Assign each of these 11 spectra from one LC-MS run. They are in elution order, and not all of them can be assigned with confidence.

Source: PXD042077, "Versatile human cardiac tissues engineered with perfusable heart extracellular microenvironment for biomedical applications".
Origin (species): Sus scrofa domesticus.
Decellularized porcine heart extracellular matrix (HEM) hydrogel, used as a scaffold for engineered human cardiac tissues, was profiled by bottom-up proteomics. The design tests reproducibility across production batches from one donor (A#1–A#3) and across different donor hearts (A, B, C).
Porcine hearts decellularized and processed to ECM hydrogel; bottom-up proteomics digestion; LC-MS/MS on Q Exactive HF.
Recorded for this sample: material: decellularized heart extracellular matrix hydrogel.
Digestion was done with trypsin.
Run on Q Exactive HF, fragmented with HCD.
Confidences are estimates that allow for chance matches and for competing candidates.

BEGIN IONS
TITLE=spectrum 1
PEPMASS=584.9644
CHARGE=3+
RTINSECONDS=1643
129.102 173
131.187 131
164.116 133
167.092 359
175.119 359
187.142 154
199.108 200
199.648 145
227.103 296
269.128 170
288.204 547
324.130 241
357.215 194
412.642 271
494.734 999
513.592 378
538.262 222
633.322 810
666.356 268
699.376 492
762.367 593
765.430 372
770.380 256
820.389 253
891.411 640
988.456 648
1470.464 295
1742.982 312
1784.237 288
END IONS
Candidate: [Carbamidomethyl]-ITHEKVPEESEELR (tentative); or ITH[Carbamidomethyl]EKVPEESEELR (speculative)
Localization is not certain.
Fragment annotation (top candidate):
m/z 175.119: y1
m/z 288.204: y2
m/z 633.322: y5
m/z 762.367: y6
m/z 891.411: y7
m/z 988.456: y8
m/z 494.734: y8++
m/z 538.262: b4
m/z 666.356: b5
m/z 765.430: b6
m/z 199.108: internal PE-CO
m/z 227.103: internal PE
m/z 357.215: internal EKV

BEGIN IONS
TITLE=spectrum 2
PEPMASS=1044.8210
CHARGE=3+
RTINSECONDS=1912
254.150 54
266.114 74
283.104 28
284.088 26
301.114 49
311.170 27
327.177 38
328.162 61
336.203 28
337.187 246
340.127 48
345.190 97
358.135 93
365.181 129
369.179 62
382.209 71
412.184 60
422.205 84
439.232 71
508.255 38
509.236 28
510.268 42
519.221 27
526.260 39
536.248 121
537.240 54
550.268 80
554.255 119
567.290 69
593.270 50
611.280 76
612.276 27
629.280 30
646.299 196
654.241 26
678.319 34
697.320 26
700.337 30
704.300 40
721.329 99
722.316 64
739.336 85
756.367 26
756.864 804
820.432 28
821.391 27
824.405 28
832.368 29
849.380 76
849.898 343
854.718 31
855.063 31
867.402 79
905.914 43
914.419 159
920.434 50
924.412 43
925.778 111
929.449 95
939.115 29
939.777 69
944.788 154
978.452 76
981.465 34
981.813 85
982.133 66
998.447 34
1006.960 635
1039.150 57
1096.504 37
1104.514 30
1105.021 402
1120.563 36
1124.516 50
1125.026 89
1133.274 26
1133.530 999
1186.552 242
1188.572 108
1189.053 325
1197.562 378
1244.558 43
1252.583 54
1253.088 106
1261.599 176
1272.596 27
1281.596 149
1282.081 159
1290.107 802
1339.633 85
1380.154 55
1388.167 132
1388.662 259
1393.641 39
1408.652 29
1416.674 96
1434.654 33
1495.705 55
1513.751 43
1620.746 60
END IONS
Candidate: GDQGPVGQQGPVGQEGEP[Oxidation]GRP[Oxidation]GSP[Oxidation]GLP[Oxidation]GMP[Oxidation]GR (fair); or GDQGPVGQQGPVGQEGEP[Oxidation]GRP[Oxidation]GSP[Oxidation]GLPGM[Oxidation]P[Oxidation]GR (speculative)
Localization is not certain.
Fragment annotation (top candidate):
m/z 345.190: y3
m/z 646.299: y6
m/z 929.449: y9
m/z 1186.552: y12
m/z 700.337: y14++
m/z 756.864: y15++
m/z 821.391: y16++
m/z 849.898: y17++
m/z 914.419: y18++
m/z 978.452: y19++
m/z 1006.960: y20++
m/z 1105.021: y22++
m/z 1133.530: y23++
m/z 1197.562: y24++
m/z 1261.599: y25++
m/z 1290.107: y26++
m/z 1339.633: y27++
m/z 1388.167: y28++
m/z 1416.674: y29++
m/z 944.788: y29+++
m/z 301.114: b3
m/z 358.135: b4
m/z 554.255: b6
m/z 611.280: b7
m/z 739.336: b8
m/z 867.402: b9
m/z 924.412: b10
m/z 1434.654: b15
m/z 1620.746: b17
m/z 327.177: y3-H2O
m/z 328.162: y3-NH3
m/z 629.280: y6-NH3
m/z 1495.705: y15-NH3
m/z 905.914: y18-NH3++
m/z 998.447: y20-NH3++
m/z 1096.504: y22-NH3++
m/z 1124.516: y23-H2O++
m/z 1125.026: y23-NH3++
m/z 1188.572: y24-H2O++
m/z 1189.053: y24-NH3++
m/z 1252.583: y25-H2O++
m/z 1253.088: y25-NH3++
m/z 1281.596: y26-NH3++
m/z 283.104: b3-H2O
m/z 284.088: b3-NH3
m/z 340.127: b4-H2O
m/z 536.248: b6-H2O
m/z 537.240: b6-NH3
m/z 593.270: b7-H2O
m/z 721.329: b8-H2O
m/z 722.316: b8-NH3
m/z 849.380: b9-H2O
m/z 526.260: a6
m/z 1039.150: parent-NH3+++
m/z 254.150: internal GPV
m/z 311.170: internal GPVG
m/z 382.209: internal QGPV
m/z 510.268: internal PVGQQ
m/z 567.290: internal PVGQQG
m/z 1388.662: y28++ M+1

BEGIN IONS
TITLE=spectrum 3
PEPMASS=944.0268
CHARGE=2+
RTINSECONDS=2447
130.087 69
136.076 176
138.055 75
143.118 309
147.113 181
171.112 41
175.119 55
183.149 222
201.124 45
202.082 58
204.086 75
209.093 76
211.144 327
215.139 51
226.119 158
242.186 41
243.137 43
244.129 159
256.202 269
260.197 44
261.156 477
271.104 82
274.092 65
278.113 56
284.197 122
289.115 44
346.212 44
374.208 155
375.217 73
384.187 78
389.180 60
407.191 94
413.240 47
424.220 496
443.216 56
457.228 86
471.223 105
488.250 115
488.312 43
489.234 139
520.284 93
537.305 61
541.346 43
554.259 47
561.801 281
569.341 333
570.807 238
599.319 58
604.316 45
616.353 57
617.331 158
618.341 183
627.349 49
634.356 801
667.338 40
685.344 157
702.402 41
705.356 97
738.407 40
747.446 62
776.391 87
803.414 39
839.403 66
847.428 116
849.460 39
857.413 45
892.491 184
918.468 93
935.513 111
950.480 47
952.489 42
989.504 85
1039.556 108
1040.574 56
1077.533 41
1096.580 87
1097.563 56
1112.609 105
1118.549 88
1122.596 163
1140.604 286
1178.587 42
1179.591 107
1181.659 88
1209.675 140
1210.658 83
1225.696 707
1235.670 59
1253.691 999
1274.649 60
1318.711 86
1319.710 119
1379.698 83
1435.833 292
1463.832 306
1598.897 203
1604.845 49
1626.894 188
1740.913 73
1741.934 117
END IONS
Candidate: [Carbamidomethyl]-LLERPPEFTLPLYNK (fair)
Fragment annotation:
m/z 147.113: y1
m/z 261.156: y2
m/z 424.220: y3
m/z 537.305: y4
m/z 634.356: y5
m/z 747.446: y6
m/z 1318.711: y11
m/z 171.112: b1
m/z 284.197: b2
m/z 413.240: b3
m/z 569.341: b4
m/z 892.491: b7
m/z 1039.556: b8
m/z 520.284: b8++
m/z 1140.604: b9
m/z 570.807: b9++
m/z 1253.691: b10
m/z 627.349: b10++
m/z 1463.832: b12
m/z 1626.894: b13
m/z 130.087: y1-NH3
m/z 244.129: y2-NH3
m/z 407.191: y3-NH3
m/z 617.331: y5-NH3
m/z 1122.596: b9-H2O
m/z 561.801: b9-H2O++
m/z 1235.670: b10-H2O
m/z 618.341: b10-H2O++
m/z 143.118: a1
m/z 256.202: a2
m/z 541.346: a4
m/z 1112.609: a9
m/z 1225.696: a10
m/z 1435.833: a12
m/z 1598.897: a13
m/z 935.513: parent-NH3++
m/z 183.149: internal LP-CO
m/z 211.144: internal LP
m/z 215.139: internal TL
m/z 243.137: internal LE
m/z 278.113: internal YN
m/z 374.208: internal PLY
m/z 471.223: internal PPEF
m/z 488.250: internal PLYN
m/z 136.076: imm Y
m/z 1319.710: y11 M+1

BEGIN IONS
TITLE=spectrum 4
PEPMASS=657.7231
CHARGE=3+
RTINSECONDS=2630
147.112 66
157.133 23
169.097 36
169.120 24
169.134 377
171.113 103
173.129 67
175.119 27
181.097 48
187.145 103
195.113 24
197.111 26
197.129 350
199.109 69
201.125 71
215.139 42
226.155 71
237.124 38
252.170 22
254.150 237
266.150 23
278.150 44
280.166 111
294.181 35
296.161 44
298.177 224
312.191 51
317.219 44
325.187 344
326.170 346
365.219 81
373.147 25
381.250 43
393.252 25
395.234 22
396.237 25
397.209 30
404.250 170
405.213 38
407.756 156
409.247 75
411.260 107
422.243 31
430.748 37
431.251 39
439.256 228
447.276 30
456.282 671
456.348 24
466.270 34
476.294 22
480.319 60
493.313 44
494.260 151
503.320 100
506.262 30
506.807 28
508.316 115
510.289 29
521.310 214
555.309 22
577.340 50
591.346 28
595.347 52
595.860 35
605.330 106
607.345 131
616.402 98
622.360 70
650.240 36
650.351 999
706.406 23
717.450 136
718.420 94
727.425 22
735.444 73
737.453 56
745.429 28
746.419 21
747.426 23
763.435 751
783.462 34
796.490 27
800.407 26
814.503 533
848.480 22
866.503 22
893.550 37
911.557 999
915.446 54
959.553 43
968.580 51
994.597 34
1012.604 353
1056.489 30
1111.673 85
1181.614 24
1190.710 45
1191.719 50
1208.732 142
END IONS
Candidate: [Carbamidomethyl]-VPAPVEIPVTPPTLVSGLK (fair)
Fragment annotation:
m/z 147.112: y1
m/z 317.219: y3
m/z 404.250: y4
m/z 503.320: y5
m/z 616.402: y6
m/z 717.450: y7
m/z 814.503: y8
m/z 407.756: y8++
m/z 911.557: y9
m/z 456.282: y9++
m/z 1012.604: y10
m/z 506.807: y10++
m/z 1111.673: y11
m/z 1208.732: y12
m/z 254.150: b2
m/z 325.187: b3
m/z 422.243: b4
m/z 521.310: b5
m/z 650.351: b6
m/z 763.435: b7
m/z 959.553: b9
m/z 796.490: y8-H2O
m/z 893.550: y9-H2O
m/z 447.276: y9-H2O++
m/z 994.597: y10-H2O
m/z 1190.710: y12-H2O
m/z 595.860: y12-H2O++
m/z 745.429: b7-H2O
m/z 226.155: a2
m/z 493.313: a5
m/z 622.360: a6
m/z 735.444: a7
m/z 169.097: internal PA
m/z 169.134: internal PV-CO
m/z 171.113: internal GL
m/z 173.129: internal VT-CO
m/z 181.097: internal TP-H2O
m/z 187.145: internal TL-CO
m/z 195.113: internal PP
m/z 197.129: internal PV
m/z 199.109: internal TP
m/z 201.125: internal VT
m/z 215.139: internal TL
m/z 266.150: internal PAP
m/z 278.150: internal TPP-H2O
m/z 280.166: internal PVT-H2O
m/z 294.181: internal PTL-H2O
m/z 296.161: internal TPP
m/z 298.177: internal PVT
m/z 312.191: internal PTL
m/z 326.170: internal PVE
m/z 365.219: internal PAPV
m/z 397.209: internal APVE
m/z 409.247: internal PPTL
m/z 411.260: internal IPVT
m/z 439.256: internal PVEI
m/z 494.260: internal PAPVE
m/z 508.316: internal PPTLV
m/z 595.347: internal PPTLVS
m/z 607.345: internal PAPVEI
m/z 1191.719: y12-H2O M+1

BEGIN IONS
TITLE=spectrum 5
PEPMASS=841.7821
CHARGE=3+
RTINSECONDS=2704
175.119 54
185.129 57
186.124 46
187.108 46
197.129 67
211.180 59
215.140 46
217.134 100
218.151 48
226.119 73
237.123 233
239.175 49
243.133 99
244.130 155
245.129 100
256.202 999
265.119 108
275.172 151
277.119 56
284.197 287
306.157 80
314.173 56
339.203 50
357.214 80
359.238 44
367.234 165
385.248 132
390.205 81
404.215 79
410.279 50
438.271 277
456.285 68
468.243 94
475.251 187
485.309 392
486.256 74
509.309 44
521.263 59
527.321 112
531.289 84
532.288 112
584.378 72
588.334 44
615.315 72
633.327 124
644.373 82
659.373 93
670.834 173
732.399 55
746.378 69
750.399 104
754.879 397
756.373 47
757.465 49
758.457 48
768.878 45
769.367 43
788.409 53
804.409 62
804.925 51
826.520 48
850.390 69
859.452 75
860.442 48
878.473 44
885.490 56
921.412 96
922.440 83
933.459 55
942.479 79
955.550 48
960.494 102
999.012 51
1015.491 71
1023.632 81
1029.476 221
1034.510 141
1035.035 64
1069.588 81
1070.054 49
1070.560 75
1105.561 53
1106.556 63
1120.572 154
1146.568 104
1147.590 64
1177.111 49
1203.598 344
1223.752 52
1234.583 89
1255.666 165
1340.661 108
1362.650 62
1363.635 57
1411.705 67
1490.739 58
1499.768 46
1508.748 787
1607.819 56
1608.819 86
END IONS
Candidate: [Carbamidomethyl]-ILTAALEFVPAHGWTAEAIAEGAK (fair)
Fragment annotation:
m/z 218.151: y2
m/z 275.172: y3
m/z 404.215: y4
m/z 475.251: y5
m/z 588.334: y6
m/z 659.373: y7
m/z 788.409: y8
m/z 859.452: y9
m/z 960.494: y10
m/z 1146.568: y11
m/z 1203.598: y12
m/z 1340.661: y13
m/z 670.834: y13++
m/z 1411.705: y14
m/z 1508.748: y15
m/z 754.879: y15++
m/z 1607.819: y16
m/z 804.409: y16++
m/z 942.479: y18++
m/z 999.012: y19++
m/z 1070.054: y21++
m/z 1120.572: y22++
m/z 1177.111: y23++
m/z 284.197: b2
m/z 385.248: b3
m/z 456.285: b4
m/z 527.321: b5
m/z 1490.739: y15-H2O
m/z 933.459: y18-H2O++
m/z 367.234: b3-H2O
m/z 438.271: b4-H2O
m/z 509.309: b5-H2O
m/z 256.202: a2
m/z 185.129: internal AL
m/z 197.129: internal VP
m/z 215.140: internal LT
m/z 226.119: internal TAA-H2O
m/z 243.133: internal LE
m/z 244.130: internal TAA
m/z 277.119: internal EF
m/z 306.157: internal PAH
m/z 314.173: internal ALE
m/z 357.214: internal LTAA
m/z 390.205: internal LEF
m/z 1070.560: y21++ M+1
m/z 1608.819: y16 M+1

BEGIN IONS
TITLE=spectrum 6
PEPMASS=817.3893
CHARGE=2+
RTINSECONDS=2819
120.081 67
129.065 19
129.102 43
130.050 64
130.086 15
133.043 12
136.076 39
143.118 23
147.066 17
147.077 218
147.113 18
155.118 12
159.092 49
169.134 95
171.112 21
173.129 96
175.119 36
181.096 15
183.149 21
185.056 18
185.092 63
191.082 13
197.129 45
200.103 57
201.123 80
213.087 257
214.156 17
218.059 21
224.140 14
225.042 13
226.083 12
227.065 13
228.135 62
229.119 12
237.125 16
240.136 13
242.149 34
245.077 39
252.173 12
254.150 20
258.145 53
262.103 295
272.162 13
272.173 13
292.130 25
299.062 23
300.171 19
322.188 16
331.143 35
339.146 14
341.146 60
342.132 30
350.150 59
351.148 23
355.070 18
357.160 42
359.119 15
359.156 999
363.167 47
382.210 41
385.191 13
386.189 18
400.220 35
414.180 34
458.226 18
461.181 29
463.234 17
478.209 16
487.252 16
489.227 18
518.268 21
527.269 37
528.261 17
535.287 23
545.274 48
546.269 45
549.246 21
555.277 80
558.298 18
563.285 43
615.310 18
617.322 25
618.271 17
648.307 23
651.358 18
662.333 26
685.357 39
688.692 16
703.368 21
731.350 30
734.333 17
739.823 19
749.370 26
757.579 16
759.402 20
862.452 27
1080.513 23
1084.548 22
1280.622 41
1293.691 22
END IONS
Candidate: SIAQYWLGC[Carbamidomethyl]PVPDQ (firm)
Precursor error: +2.1 ppm | Residues the ladder does not order: S1-I2, G8-C9
Fragment annotation:
m/z 147.077: y1
m/z 262.103: y2
m/z 359.156: y3
m/z 458.226: y4
m/z 555.277: y5
m/z 201.123: b2
m/z 272.162: b3
m/z 400.220: b4
m/z 563.285: b5
m/z 749.370: b6
m/z 862.452: b7
m/z 129.065: y1-H2O
m/z 130.050: y1-NH3
m/z 245.077: y2-NH3
m/z 341.146: y3-H2O
m/z 342.132: y3-NH3
m/z 254.150: b3-H2O
m/z 382.210: b4-H2O
m/z 545.274: b5-H2O
m/z 731.350: b6-H2O
m/z 173.129: a2
m/z 535.287: a5
m/z 143.118: internal LG-CO
m/z 169.134: internal PV-CO
m/z 171.112: internal LG
m/z 185.092: internal PD-CO
m/z 197.129: internal PV
m/z 200.103: internal AQ
m/z 213.087: internal PD
m/z 218.059: internal GC[Carbamidomethyl]
m/z 292.130: internal QY
m/z 300.171: internal WL
m/z 331.143: internal LGC[Carbamidomethyl]
m/z 350.150: internal YW
m/z 357.160: internal C[Carbamidomethyl]PV
m/z 363.167: internal AQY
m/z 414.180: internal GC[Carbamidomethyl]PV
m/z 463.234: internal YWL
m/z 478.209: internal QYW
m/z 549.246: internal AQYW
m/z 133.043: imm C(cam)
m/z 136.076: imm Y
m/z 159.092: imm W

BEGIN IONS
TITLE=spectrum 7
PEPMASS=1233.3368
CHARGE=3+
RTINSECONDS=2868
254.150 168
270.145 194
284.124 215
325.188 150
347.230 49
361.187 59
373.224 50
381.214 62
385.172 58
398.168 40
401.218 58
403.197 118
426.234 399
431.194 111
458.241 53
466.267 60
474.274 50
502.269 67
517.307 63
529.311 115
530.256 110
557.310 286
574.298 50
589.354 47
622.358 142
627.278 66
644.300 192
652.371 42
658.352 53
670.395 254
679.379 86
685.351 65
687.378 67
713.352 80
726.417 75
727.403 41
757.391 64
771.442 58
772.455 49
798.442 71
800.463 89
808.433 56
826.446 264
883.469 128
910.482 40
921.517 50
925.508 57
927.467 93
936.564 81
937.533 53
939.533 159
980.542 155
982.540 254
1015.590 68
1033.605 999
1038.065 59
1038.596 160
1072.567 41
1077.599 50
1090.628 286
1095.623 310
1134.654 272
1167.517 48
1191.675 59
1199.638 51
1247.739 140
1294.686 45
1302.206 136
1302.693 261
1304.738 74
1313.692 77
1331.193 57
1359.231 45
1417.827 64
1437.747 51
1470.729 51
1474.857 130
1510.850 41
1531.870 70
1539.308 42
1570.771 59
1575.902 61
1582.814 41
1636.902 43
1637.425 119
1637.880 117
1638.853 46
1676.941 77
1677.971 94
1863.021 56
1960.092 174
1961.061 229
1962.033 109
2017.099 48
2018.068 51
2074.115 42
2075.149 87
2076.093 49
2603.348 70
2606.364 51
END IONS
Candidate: [Carbamidomethyl]-VPATPVGFGVIPEGFVNPGETTGGLLTPPLHEILSK (fair)
Fragment annotation:
m/z 347.230: y3
m/z 589.354: y5
m/z 726.417: y6
m/z 936.564: y8
m/z 1033.605: y9
m/z 517.307: y9++
m/z 1134.654: y10
m/z 1247.739: y11
m/z 1417.827: y13
m/z 1474.857: y14
m/z 1575.902: y15
m/z 1676.941: y16
m/z 1863.021: y18
m/z 1960.092: y19
m/z 980.542: y19++
m/z 2074.115: y20
m/z 2603.348: y25
m/z 1302.206: y25++
m/z 1636.902: y32++
m/z 254.150: b2
m/z 325.188: b3
m/z 426.234: b4
m/z 622.358: b6
m/z 679.379: b7
m/z 826.446: b8
m/z 883.469: b9
m/z 982.540: b10
m/z 1095.623: b11
m/z 1015.590: y9-H2O
m/z 808.433: b8-H2O
m/z 1077.599: b11-H2O
m/z 270.145: internal PAT
m/z 284.124: internal PEG
m/z 361.187: internal FVN
m/z 385.172: internal PGET
m/z 398.168: internal NPGE
m/z 401.218: internal PVGF
m/z 431.194: internal PEGF
m/z 458.241: internal FVNP
m/z 466.267: internal PATPV
m/z 557.310: internal PVGFGV
m/z 574.298: internal PPLHE
m/z 644.300: internal PEGFVN

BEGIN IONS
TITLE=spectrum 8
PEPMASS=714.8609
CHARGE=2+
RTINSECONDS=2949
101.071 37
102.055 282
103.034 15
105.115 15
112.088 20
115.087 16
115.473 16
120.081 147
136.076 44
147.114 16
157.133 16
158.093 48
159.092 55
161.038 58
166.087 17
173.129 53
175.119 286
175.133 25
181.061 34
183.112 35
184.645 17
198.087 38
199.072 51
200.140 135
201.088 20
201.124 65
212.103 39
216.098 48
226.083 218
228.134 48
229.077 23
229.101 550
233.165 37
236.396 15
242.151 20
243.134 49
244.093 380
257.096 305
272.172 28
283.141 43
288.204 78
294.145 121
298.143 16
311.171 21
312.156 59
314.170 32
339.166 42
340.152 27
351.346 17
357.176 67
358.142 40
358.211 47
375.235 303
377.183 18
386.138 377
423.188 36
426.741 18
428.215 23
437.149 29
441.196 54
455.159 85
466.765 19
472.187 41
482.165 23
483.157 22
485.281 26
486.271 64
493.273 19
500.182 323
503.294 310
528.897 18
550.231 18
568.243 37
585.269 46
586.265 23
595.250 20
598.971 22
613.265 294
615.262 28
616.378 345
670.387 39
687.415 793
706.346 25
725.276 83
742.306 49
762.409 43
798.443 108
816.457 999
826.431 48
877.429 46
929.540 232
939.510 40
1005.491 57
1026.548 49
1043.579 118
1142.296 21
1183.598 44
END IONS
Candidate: C[Pyro-carbamidomethyl]IENLEALQSLR (fair)
Fragment annotation:
m/z 175.119: y1
m/z 288.204: y2
m/z 375.235: y3
m/z 503.294: y4
m/z 616.378: y5
m/z 687.415: y6
m/z 816.457: y7
m/z 929.540: y8
m/z 1043.579: y9
m/z 257.096: b2
m/z 386.138: b3
m/z 500.182: b4
m/z 613.265: b5
m/z 742.306: b6
m/z 158.093: y1-NH3
m/z 358.211: y3-NH3
m/z 485.281: y4-H2O
m/z 486.271: y4-NH3
m/z 670.387: y6-NH3
m/z 798.443: y7-H2O
m/z 483.157: b4-NH3
m/z 595.250: b5-H2O
m/z 725.276: b6-NH3
m/z 229.101: a2
m/z 358.142: a3
m/z 472.187: a4
m/z 585.269: a5
m/z 706.346: parent-NH3++
m/z 173.129: internal SL-CO
m/z 183.112: internal SL-H2O
m/z 198.087: internal QS-H2O
m/z 200.140: internal NL-CO
m/z 201.088: internal EA
m/z 201.124: internal SL
m/z 216.098: internal QS
m/z 226.083: internal EN-H2O
m/z 228.134: internal NL
m/z 242.151: internal LQ
m/z 243.134: internal IE
m/z 244.093: internal EN
m/z 314.170: internal LEA
m/z 339.166: internal IEN-H2O
m/z 357.176: internal IEN
m/z 428.215: internal NLEA
m/z 101.071: imm Q
m/z 102.055: imm E
m/z 112.088: imm R-NH3

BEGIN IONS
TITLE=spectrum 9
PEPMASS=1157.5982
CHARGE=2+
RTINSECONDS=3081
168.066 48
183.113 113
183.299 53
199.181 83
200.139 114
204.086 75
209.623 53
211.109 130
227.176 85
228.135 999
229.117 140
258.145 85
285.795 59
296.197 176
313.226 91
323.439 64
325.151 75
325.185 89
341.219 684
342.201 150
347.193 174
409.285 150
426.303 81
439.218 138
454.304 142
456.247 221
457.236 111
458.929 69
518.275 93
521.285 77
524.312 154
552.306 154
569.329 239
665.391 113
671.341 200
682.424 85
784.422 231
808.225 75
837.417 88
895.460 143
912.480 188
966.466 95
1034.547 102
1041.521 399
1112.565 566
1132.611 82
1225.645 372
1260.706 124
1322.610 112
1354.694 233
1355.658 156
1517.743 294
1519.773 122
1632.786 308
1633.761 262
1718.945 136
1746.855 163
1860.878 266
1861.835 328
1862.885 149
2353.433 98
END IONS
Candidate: LNLLDLDYELAEQLD[Dehydrated]NIAEK (good)
Precursor error: +3.4 ppm | Residues the ladder does not order: L1-N2, D15-I17, A18-K20
Fragment annotation:
m/z 347.193: y3
m/z 671.341: y6
m/z 784.422: y7
m/z 912.480: y8
m/z 1041.521: y9
m/z 1112.565: y10
m/z 1225.645: y11
m/z 1354.694: y12
m/z 1517.743: y13
m/z 1632.786: y14
m/z 1860.878: y16
m/z 228.135: b2
m/z 341.219: b3
m/z 454.304: b4
m/z 569.329: b5
m/z 682.424: b6
m/z 258.145: y2-H2O
m/z 895.460: y8-NH3
m/z 211.109: b2-NH3
m/z 552.306: b5-NH3
m/z 665.391: b6-NH3
m/z 200.139: a2
m/z 313.226: a3
m/z 199.181: internal LL-CO
m/z 227.176: internal LL
m/z 229.117: internal LD
m/z 325.151: internal LD[Dehydrated]N
m/z 342.201: internal LLD
m/z 456.247: internal NLLD

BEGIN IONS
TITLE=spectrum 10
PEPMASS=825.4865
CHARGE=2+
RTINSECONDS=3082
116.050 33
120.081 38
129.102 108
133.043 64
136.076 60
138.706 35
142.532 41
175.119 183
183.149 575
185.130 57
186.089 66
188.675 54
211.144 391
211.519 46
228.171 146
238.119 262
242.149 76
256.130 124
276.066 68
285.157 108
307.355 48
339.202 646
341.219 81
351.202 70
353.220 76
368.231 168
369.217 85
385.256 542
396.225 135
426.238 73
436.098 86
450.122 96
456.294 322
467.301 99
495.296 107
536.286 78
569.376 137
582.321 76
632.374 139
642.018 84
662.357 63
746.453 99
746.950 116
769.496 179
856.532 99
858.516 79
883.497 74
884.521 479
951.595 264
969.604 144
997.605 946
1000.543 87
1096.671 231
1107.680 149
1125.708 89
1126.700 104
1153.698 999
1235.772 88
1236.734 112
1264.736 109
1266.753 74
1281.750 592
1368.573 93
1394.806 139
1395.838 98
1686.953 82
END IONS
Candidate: ASPLQGVLS[Formyl]SLLAPLR (good)
Precursor error: +4.4 ppm | Residues the ladder does not order: A1-S2, S10-L11, P14-L15
Fragment annotation:
m/z 175.119: y1
m/z 385.256: y3
m/z 456.294: y4
m/z 569.376: y5
m/z 769.496: y7
m/z 884.521: y8
m/z 997.605: y9
m/z 1096.671: y10
m/z 1153.698: y11
m/z 1281.750: y12
m/z 746.453: y14++
m/z 256.130: b3
m/z 369.217: b4
m/z 368.231: y3-NH3
m/z 1264.736: y12-NH3
m/z 632.374: y12-H2O++
m/z 238.119: b3-H2O
m/z 351.202: b4-H2O
m/z 536.286: b6-H2O
m/z 341.219: a4
m/z 183.149: internal PL-CO
m/z 185.130: internal LA
m/z 186.089: internal QG
m/z 211.144: internal PL
m/z 242.149: internal LQ
m/z 285.157: internal QGV
m/z 339.202: internal PLQ
m/z 396.225: internal PLQG
m/z 426.238: internal SPLQ
m/z 495.296: internal PLQGV
m/z 746.950: y14++ M+1

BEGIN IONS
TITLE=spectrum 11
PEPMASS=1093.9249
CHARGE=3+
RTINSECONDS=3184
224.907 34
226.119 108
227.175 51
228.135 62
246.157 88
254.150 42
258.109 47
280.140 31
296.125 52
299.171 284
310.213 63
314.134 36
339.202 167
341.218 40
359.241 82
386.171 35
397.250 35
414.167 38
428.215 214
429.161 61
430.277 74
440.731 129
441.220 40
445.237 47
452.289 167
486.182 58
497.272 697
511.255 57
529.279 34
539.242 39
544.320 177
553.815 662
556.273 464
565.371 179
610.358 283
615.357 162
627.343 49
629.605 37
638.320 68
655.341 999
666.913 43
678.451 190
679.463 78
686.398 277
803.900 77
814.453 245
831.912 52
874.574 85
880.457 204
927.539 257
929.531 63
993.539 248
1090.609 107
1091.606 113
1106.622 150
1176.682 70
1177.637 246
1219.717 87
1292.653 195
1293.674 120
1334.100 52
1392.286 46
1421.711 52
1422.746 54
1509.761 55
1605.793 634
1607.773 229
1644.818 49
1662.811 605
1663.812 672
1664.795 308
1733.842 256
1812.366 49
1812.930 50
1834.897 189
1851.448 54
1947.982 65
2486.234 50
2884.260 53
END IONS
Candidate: [Carbamidomethyl]-IQEQVPQLLLLLTAGPSEDSYLQAANALAR (tentative)
Fragment annotation:
m/z 246.157: y2
m/z 359.241: y3
m/z 430.277: y4
m/z 544.320: y5
m/z 615.357: y6
m/z 686.398: y7
m/z 814.453: y8
m/z 927.539: y9
m/z 1090.609: y10
m/z 1177.637: y11
m/z 1292.653: y12
m/z 1421.711: y13
m/z 1605.793: y15
m/z 1662.811: y16
m/z 831.912: y16++
m/z 1733.842: y17
m/z 1834.897: y18
m/z 1947.982: y19
m/z 299.171: b2
m/z 428.215: b3
m/z 556.273: b4
m/z 655.341: b5
m/z 880.457: b7
m/z 993.539: b8
m/z 1106.622: b9
m/z 1219.717: b10
m/z 1644.818: y16-H2O
m/z 539.242: b4-NH3
m/z 638.320: b5-NH3
m/z 627.343: a5
m/z 226.119: internal PQ
m/z 227.175: internal LL
m/z 228.135: internal QV
m/z 258.109: internal QE
m/z 296.125: internal PSE-H2O
m/z 314.134: internal PSE
m/z 339.202: internal PQL
m/z 429.161: internal PSED
m/z 452.289: internal PQLL
m/z 565.371: internal PQLLL
m/z 1091.606: y10 M+1
m/z 1663.812: y16 M+1